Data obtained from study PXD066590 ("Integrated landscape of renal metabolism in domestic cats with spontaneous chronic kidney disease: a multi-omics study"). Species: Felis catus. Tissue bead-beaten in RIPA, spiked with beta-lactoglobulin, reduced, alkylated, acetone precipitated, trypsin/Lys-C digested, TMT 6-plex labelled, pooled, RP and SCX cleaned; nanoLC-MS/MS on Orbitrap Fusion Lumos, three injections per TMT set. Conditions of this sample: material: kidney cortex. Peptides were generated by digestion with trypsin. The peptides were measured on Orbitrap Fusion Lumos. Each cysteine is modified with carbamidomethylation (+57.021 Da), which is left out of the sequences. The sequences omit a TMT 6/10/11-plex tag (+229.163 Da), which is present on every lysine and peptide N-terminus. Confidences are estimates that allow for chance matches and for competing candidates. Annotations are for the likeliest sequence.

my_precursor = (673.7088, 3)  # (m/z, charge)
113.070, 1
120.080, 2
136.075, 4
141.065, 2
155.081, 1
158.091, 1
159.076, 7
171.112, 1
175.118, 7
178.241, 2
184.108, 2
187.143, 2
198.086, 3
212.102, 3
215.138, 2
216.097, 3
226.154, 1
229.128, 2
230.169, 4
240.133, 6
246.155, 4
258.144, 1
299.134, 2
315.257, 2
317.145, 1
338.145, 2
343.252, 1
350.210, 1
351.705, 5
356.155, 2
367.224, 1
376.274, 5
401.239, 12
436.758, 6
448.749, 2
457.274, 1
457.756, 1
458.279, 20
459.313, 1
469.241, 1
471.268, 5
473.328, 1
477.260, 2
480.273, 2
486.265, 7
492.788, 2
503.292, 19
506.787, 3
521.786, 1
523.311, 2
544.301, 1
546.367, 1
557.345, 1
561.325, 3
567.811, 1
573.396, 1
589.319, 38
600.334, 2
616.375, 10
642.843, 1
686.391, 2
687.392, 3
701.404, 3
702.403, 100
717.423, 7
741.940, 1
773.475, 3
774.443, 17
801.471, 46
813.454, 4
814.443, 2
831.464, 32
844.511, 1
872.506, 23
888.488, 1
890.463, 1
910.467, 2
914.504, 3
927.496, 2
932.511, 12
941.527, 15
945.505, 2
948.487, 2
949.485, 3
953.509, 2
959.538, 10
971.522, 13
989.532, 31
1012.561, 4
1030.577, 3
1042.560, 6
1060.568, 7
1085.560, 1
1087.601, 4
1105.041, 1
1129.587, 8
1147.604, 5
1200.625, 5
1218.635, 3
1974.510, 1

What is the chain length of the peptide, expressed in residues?
The peptide is 19 residues long.

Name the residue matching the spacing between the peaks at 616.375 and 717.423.
The residue mass of threonine (T) is 101.048, which matches the gap of 101.048.

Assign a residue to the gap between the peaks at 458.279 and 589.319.
Delta = 131.040; match: methionine (M) (residue mass 131.040).

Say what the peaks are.
- y1 +R, 175.118
- y2 +A, 246.155
- y5 +TGV, 503.292
- y6 +I, 616.375
- y7 +T, 717.423
- y8 +G, 774.443
- y9 +G, 831.464
- y10 +T, 932.511
- y11 +G, 989.532
- y12 +A, 1060.568
- y13 +S, 1147.604
- y14 +A, 1218.635
- b1 +L, 343.252
- b2 +D, 458.279
- b3 +M, 589.319
- b4 +L, 702.403
- b5 +V, 801.471
- b6 +A, 872.506
- b7 +S, 959.538
- b8 +A, 1030.577
- b9 +G, 1087.601
- y1-NH3, 158.091
- y2-NH3, 229.128
- y5-NH3, 486.265
- y7-H2O++, 350.210
- y9-H2O, 813.454
- y9-NH3, 814.443
- y10-H2O, 914.504
- y10-H2O++, 457.756
- y11-H2O, 971.522
- y12-H2O, 1042.560
- y12-H2O++, 521.786
- y13-H2O, 1129.587
- y14-H2O, 1200.625
- b7-H2O, 941.527
- b8-H2O, 1012.561
- a1, 315.257
- a3, 561.325
- a5, 773.475
- a6, 844.511
- int(AS-H2O), 141.065
- int(AS), 159.076
- int(VA), 171.112
- int(TI-CO), 187.143
- int(SAG-H2O), 198.086
- int(TI), 215.138
- int(SAG), 216.097
- int(VAS-H2O), 240.133
- int(VAS), 258.144
- int(SAGT), 317.145
- tag ion, 230.169

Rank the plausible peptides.
LDMLVASAGTGGTITGVAR
Confidence: 0.99

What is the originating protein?
Cystathionine beta-synthase (CBS, A0ABI7ZK01), residues 487 to 505.